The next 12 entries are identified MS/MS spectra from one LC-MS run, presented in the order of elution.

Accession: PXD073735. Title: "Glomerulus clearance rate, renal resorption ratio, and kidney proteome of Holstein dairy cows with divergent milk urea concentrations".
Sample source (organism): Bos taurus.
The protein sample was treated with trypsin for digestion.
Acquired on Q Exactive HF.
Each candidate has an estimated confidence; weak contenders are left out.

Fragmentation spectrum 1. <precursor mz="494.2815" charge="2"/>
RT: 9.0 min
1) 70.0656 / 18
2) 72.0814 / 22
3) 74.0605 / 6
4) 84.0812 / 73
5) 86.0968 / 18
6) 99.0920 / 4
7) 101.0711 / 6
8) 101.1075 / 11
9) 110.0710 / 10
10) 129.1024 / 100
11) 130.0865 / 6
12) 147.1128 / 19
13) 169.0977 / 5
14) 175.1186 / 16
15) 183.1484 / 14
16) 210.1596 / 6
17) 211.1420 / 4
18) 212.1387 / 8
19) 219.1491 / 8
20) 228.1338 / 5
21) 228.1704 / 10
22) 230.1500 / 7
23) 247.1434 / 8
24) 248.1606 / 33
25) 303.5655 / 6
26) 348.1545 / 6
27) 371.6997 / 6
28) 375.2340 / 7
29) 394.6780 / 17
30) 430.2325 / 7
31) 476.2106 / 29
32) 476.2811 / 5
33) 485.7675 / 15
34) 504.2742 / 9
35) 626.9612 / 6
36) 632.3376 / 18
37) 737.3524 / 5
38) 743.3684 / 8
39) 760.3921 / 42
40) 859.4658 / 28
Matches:
1. KVQQELSR, probability 99%
Organism: Bos taurus
Fragment ions: 72.0814 (V immonium), 84.0812 (K-17 immonium), 86.0968 (L/I immonium), 101.0711 (Q immonium), 101.1075 (a_1), 175.1186 (y_1), 210.1596 (b_2-18), 211.1420 (b_2-17), 228.1704 (b_2), 371.6997 (y_6-18(2+)), 375.2340 (y_3), 430.2325 (y_7(2+)), 485.7675 (parent-17(2+)), 504.2742 (y_4), 632.3376 (y_5), 743.3684 (y_6-17), 760.3921 (y_6), 859.4658 (y_7)

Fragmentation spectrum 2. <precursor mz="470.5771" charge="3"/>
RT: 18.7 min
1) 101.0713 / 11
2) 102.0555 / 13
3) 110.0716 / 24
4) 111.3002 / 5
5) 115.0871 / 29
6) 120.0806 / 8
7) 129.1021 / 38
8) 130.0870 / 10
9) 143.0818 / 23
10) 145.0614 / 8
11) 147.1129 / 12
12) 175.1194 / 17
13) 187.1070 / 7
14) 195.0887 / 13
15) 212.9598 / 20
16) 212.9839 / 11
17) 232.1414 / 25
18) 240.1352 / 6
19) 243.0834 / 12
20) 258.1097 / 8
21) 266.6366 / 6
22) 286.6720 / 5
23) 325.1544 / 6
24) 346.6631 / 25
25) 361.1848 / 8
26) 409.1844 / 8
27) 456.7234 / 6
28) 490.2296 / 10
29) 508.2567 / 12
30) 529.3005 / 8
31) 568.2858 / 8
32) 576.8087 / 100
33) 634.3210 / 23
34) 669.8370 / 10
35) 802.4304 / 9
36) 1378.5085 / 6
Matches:
1. AADPIRQPAEEGR, probability 99%
Organism: Bos taurus
Fragment ions: 101.0713 (Q immonium), 102.0555 (E immonium), 115.0871 (a_2), 143.0818 (b_2), 175.1194 (y_1), 232.1414 (y_2), 258.1097 (b_3), 361.1848 (y_3), 490.2296 (y_4), 576.8087 (y_10(2+)), 634.3210 (y_11(2+)), 669.8370 (y_12(2+))

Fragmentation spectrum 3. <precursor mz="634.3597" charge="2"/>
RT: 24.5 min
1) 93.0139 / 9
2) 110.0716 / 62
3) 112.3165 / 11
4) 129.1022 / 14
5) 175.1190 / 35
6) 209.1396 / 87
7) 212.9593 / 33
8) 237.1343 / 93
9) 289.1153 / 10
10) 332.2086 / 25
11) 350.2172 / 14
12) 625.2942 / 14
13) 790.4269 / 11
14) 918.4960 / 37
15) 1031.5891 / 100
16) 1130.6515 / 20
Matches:
1. HVIQSNTLTVR, probability 99%
Fragment ions: 110.0716 (H immonium), 175.1190 (y_1), 209.1396 (a_2), 237.1343 (b_2), 332.2086 (b_3-18), 350.2172 (b_3), 790.4269 (y_7), 918.4960 (y_8), 1031.5891 (y_9), 1130.6515 (y_10)

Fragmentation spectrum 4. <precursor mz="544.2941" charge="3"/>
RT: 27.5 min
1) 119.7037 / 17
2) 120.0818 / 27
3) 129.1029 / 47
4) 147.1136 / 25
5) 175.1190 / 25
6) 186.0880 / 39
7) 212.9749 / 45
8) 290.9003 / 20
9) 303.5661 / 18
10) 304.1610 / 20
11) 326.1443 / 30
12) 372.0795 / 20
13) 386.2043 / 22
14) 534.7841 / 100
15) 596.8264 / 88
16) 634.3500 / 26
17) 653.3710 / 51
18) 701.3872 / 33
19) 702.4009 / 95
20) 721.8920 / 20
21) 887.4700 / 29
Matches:
1. TSHLPRPPQALEER, probability 90%
Organism: Bos taurus
Fragment ions: 175.1190 (y_1), 304.1610 (y_2), 326.1443 (b_3), 534.7841 (b_10-17(2+)), 596.8264 (y_10(2+)), 653.3710 (y_11(2+)), 721.8920 (y_12(2+))

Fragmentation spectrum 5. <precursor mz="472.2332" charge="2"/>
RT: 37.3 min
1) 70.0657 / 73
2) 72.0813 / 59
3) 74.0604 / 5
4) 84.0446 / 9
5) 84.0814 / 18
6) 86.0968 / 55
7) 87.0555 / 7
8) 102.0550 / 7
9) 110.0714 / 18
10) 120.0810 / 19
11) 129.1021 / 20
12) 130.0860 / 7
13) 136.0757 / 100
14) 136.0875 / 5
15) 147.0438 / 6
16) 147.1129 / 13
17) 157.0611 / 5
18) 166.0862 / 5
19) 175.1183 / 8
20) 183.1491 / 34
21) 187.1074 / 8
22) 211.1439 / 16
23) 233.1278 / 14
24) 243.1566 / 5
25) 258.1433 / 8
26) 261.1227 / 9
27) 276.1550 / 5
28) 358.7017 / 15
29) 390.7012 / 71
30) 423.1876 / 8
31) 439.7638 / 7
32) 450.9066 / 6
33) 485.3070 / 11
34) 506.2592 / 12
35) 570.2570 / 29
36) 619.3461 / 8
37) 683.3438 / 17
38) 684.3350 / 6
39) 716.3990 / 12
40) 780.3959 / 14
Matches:
1. YPIFM(ox)EK, probability 99%
Organism: Bos taurus
Fragment ions: 70.0657 (P immonium), 84.0446 (E-18 immonium), 84.0814 (K-17 immonium), 86.0968 (L/I immonium), 102.0550 (E immonium), 120.0810 (F immonium), 129.1021 (y_1-18), 130.0860 (y_1-17), 136.0757 (Y immonium), 147.1129 (y_1), 183.1491 (int. PI-28), 211.1439 (int. PI), 233.1278 (a_2), 258.1433 (y_2-18), 261.1227 (b_2), 276.1550 (y_2), 358.7017 (y_6-64(2+)), 390.7012 (y_6(2+)), 423.1876 (y_3), 506.2592 (y_4-64), 570.2570 (y_4), 619.3461 (y_5-64), 683.3438 (y_5), 716.3990 (y_6-64), 780.3959 (y_6)

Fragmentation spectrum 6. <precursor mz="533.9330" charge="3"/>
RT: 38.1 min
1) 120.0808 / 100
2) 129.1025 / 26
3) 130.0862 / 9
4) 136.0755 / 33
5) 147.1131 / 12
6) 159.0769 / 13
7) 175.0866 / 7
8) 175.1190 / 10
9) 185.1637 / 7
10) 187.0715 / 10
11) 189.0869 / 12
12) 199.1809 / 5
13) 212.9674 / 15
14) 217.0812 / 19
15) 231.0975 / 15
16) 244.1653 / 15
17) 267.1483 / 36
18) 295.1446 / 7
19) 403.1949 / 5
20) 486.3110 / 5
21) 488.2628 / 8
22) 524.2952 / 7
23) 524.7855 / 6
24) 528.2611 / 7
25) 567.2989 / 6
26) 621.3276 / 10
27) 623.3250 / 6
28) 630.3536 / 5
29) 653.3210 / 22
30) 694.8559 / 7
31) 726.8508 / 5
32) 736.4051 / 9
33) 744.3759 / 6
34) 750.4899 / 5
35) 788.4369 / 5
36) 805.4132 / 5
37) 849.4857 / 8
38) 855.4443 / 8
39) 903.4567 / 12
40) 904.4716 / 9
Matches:
1. FFGDSAASM(ox)AIKNPK, probability 99%
Organism: Bos taurus
Fragment ions: 120.0808 (F immonium), 129.1025 (y_1-18), 130.0862 (y_1-17), 147.1131 (y_1), 159.0769 (int. SA), 244.1653 (y_2), 267.1483 (a_2), 295.1446 (b_2), 486.3110 (y_4), 488.2628 (y_9(2+)), 528.2611 (parent-17(3+)), 567.2989 (y_11(2+)), 621.3276 (y_13-64(2+)), 653.3210 (y_13(2+)), 694.8559 (y_14-64(2+)), 726.8508 (y_14(2+))

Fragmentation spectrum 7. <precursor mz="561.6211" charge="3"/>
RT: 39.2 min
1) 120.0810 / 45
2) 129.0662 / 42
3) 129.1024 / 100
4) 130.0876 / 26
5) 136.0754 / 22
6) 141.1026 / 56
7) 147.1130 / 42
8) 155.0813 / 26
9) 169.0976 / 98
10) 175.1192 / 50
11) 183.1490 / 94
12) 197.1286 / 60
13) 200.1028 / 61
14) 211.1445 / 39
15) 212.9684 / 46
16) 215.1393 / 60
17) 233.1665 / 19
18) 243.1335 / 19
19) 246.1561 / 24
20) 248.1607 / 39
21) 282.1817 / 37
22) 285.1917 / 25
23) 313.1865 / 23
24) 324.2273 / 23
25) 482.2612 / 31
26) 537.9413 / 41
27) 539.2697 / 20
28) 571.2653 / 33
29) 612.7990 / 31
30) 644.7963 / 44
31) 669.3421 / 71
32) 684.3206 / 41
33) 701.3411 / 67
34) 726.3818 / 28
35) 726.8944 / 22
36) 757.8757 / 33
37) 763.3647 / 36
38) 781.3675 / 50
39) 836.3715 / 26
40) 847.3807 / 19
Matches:
1. APILFNKEM(ox)IESM(ox)K, probability 90%
Organism: Bos taurus
Fragment ions: 120.0810 (F immonium), 129.1024 (y_1-18), 130.0876 (y_1-17), 141.1026 (a_2), 147.1130 (y_1), 169.0976 (b_2), 282.1817 (b_3), 324.2273 (int. PIL), 537.9413 (y_13(3+)), 539.2697 (y_9-64(2+)), 571.2653 (y_9(2+)), 612.7990 (y_10-64(2+)), 644.7963 (y_10(2+)), 669.3421 (y_11-64(2+)), 701.3411 (y_11(2+))

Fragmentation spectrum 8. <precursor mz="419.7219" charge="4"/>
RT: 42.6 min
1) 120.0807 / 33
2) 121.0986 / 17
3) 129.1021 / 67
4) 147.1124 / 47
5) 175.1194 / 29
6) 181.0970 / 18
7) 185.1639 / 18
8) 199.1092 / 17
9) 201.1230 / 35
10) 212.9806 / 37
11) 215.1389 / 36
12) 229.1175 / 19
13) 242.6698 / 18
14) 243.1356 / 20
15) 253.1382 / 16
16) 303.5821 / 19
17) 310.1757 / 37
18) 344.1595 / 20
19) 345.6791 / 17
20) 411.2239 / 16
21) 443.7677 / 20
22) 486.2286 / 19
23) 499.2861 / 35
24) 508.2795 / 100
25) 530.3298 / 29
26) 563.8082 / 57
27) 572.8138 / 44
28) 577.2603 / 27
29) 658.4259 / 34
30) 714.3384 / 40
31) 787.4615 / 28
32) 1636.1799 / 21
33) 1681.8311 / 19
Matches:
1. NKQDLDINNIPTYK, probability 90%
Organism: Bos taurus
Fragment ions: 129.1021 (y_1-18), 147.1124 (y_1), 310.1757 (y_2), 411.2239 (y_3), 486.2286 (b_4), 508.2795 (y_4), 714.3384 (b_6)

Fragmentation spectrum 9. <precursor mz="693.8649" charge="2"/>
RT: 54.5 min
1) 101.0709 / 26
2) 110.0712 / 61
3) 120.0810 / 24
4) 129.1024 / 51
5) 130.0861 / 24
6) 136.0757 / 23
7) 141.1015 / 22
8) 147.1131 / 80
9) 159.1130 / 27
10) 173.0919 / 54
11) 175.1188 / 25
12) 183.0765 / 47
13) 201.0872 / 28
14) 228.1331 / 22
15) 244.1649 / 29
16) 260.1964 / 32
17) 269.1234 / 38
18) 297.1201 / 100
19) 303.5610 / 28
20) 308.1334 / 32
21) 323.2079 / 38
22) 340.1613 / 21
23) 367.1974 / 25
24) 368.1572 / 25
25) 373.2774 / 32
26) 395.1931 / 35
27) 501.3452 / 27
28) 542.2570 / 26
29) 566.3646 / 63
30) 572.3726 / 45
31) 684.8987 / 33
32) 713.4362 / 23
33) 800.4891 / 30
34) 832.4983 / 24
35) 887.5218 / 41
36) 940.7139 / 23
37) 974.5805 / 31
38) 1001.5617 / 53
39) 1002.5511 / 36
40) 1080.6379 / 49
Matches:
1. EAGGANSDIAQLLK, probability 99%
Organism: Bos taurus
Fragment ions: 101.0709 (Q immonium), 129.1024 (y_1-18), 130.0861 (y_1-17), 147.1131 (y_1), 173.0919 (a_2), 183.0765 (b_2-18), 201.0872 (b_2), 260.1964 (y_2), 297.1201 (b_4-18), 368.1572 (b_5-18), 373.2774 (y_3), 501.3452 (y_4), 572.3726 (y_5), 800.4891 (y_7), 887.5218 (y_8), 1001.5617 (y_9)

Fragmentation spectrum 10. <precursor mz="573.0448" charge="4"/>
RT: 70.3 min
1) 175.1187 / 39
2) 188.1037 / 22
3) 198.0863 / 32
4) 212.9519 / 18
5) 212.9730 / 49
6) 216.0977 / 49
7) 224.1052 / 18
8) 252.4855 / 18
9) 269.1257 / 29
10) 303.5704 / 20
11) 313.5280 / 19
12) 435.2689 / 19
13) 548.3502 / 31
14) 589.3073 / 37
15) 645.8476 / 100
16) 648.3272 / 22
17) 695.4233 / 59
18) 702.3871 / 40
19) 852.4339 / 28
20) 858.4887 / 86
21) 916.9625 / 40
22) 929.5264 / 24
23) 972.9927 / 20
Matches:
1. NTLQEANDILNNLKDFDRR, probability 90%
Organism: Bos taurus
Fragment ions: 175.1187 (y_1), 188.1037 (a_2), 198.0863 (b_2-18), 216.0977 (b_2), 589.3073 (y_9(2+)), 645.8476 (y_10(2+)), 702.3871 (y_11(2+)), 852.4339 (y_14(2+)), 916.9625 (y_15(2+))

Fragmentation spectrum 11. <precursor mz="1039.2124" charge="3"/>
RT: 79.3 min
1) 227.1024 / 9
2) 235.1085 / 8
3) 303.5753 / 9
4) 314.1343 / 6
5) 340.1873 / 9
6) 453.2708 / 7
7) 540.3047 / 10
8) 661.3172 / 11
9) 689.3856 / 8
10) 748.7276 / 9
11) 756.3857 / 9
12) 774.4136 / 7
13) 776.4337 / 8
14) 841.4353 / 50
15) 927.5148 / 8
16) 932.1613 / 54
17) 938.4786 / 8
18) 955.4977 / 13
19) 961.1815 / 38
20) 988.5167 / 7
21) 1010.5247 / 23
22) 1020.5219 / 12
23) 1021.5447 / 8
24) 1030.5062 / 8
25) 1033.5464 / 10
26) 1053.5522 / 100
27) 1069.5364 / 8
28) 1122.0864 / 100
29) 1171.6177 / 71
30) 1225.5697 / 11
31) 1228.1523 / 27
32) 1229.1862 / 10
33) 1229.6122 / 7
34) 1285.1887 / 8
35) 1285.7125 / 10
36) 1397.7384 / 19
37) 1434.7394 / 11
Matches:
1. AYSPELIVHPVLDSPEAVRDVEQWLPR, probability 90%
Organism: Bos taurus
Fragment ions: 227.1024 (int. PE), 235.1085 (b_2), 314.1343 (int. SPE), 340.1873 (int. PEL), 453.2708 (int. PELI), 661.3172 (b_6), 756.3857 (b_7-18), 774.4136 (b_7), 841.4353 (y_14(2+)), 927.5148 (y_7), 932.1613 (y_24(3+)), 955.4977 (y_16(2+)), 961.1815 (y_25(3+)), 1010.5247 (b_9), 1033.5464 (parent-17(3+)), 1053.5522 (y_18(2+)), 1122.0864 (y_19(2+)), 1171.6177 (y_20(2+)), 1228.1523 (y_21(2+)), 1397.7384 (y_24(2+)), 1434.7394 (b_13)

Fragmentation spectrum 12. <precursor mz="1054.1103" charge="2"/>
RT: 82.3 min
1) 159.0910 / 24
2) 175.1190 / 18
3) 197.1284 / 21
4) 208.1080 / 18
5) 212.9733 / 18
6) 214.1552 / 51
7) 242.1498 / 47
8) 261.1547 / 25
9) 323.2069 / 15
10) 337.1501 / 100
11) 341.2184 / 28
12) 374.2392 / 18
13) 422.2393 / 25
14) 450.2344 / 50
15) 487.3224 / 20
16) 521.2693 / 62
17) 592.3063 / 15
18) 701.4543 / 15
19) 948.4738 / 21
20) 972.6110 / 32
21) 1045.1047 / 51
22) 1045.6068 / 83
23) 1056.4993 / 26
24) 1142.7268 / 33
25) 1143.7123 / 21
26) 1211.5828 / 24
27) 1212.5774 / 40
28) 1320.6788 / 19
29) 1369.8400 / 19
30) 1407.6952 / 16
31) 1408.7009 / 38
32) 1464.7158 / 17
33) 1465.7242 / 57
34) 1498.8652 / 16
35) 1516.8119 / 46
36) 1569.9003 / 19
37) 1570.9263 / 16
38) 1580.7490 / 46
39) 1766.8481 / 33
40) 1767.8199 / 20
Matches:
1. QPQLAAENLGISLATLLLNK, probability 90%
Organism: Bos taurus
Fragment ions: 208.1080 (b_2-18), 214.1552 (int. QL-28), 242.1498 (int. QL), 261.1547 (y_2), 337.1501 (b_3-17), 341.2184 (int. LLN), 374.2392 (y_3), 450.2344 (b_4-17), 487.3224 (y_4), 521.2693 (b_5-17), 592.3063 (b_6-17), 701.4543 (y_6), 948.4738 (b_9-17), 972.6110 (y_9), 1045.1047 (parent-18(2+)), 1045.6068 (parent-17(2+)), 1142.7268 (y_11), 1369.8400 (y_13), 1498.8652 (y_14), 1569.9003 (y_15)